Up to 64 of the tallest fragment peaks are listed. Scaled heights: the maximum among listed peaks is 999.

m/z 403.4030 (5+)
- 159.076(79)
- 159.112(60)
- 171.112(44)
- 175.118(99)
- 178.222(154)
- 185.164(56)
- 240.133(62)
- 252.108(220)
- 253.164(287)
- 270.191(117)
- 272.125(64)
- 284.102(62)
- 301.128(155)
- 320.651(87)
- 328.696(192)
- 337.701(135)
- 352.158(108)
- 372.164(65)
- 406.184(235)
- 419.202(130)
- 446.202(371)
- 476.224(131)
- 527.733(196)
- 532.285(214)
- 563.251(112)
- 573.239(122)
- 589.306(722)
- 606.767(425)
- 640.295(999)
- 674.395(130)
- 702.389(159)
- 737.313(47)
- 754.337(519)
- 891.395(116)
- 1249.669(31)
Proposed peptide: IRFDGLVSAYHNPHC[+57.0215]AR [99%]
Modifications: carbamidomethylation on C15
Calculated mass: 2011.9799 Da
Precursor mass error: -0.6 ppm
Matched intensity: 87%
Backbone bonds with an ion: 13 of 16
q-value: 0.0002
Neutral mass: 2011.979 Da
Residues whose order the peaks leave open: I1-R2, F3-D4, C15-A16
Annotation:
175.12 y1
406.18 y3
272.13 y4^2
640.30 y5
320.65 y5^2
754.34 y6
891.40 y7
446.20 y7^2
527.73 y8^2
352.16 y8^3
563.25 y9^2
606.77 y10^2
270.19 b2
532.29 b4
589.31 b5
702.39 b6
737.31 y6-NH3
253.16 b2-NH3
674.40 a6
159.08 internal SA
171.11 internal GL
252.11 internal HN
301.13 internal YH
372.16 internal AYH
419.20 internal RFD
476.22 internal RFDG

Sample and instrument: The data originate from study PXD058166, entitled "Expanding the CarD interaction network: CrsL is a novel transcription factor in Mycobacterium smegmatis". The material is from Mycolicibacterium smegmatis. Anti-FLAG M2 resin immunoprecipitation from lysates, elution with 3x FLAG peptide, tryptic digestion; nanoLC on Acclaim PepMap100 50 cm column coupled to Orbitrap Fusion Lumos, label-free. Conditions of this sample: material: cells; genotype: CarD-FLAG; treatment: anhydrotetracycline induction; dose: 1 ng/mL anhydrotetracycline; time: stationary phase (24 h); medium: Middlebrook 7H9 with 0.2% glycerol and 0.05% Tween 80; extract: anti-FLAG immunoprecipitation eluate. Proteolysis: trypsin. MS/MS on Orbitrap Fusion Lumos, fragmentation by HCD.